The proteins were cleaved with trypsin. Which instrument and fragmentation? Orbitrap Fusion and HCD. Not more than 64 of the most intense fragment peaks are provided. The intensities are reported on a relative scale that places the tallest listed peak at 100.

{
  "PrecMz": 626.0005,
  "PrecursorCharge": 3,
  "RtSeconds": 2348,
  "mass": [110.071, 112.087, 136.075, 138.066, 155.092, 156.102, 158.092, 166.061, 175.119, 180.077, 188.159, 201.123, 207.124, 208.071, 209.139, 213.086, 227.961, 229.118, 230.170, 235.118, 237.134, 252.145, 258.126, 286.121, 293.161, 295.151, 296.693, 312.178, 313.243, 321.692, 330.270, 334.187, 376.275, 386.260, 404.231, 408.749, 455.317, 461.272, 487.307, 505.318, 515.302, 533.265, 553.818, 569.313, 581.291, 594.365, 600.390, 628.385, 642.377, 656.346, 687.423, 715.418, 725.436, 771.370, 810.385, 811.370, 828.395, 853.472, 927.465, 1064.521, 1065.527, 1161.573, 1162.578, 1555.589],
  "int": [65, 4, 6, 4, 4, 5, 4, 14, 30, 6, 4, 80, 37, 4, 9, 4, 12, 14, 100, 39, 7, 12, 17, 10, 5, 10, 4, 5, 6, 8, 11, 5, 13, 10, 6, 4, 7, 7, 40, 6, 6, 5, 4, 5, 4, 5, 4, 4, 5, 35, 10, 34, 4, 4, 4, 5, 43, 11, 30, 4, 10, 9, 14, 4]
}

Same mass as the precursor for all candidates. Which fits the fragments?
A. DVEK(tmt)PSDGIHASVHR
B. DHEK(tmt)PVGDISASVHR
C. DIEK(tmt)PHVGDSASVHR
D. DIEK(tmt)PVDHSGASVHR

DIEK(tmt)PHVGDSASVHR, labeled C. The counts of b and y ions that match are 3 for A, 4 for B, 12 for C and 8 for D.

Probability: 99%
Explained peaks: immonium H = 110.071 | immonium R-NH3 = 112.087 | y1-NH3 = 158.092 | y1 = 175.119 | a2 = 201.123 | PH-CO internal = 207.124 | HV-CO internal = 209.139 | b2 = 229.118 | intact tag = 230.170 | PH internal = 235.118 | HV internal = 237.134 | y2-NH3 = 295.151 | y2 = 312.178 | PHV internal = 334.187 | K(tmt)P internal = 455.317 | EK(tmt) internal = 487.307 | y5 = 569.313 | y11^2 = 581.291 | IEK(tmt) internal = 600.390 | y6 = 656.346 | a4 = 687.423 | b4 = 715.418 | y7 = 771.370 | y8-H2O = 810.385 | y8-NH3 = 811.370 | y8 = 828.395 | y9 = 927.465 | y10 = 1064.521 | y11 = 1161.573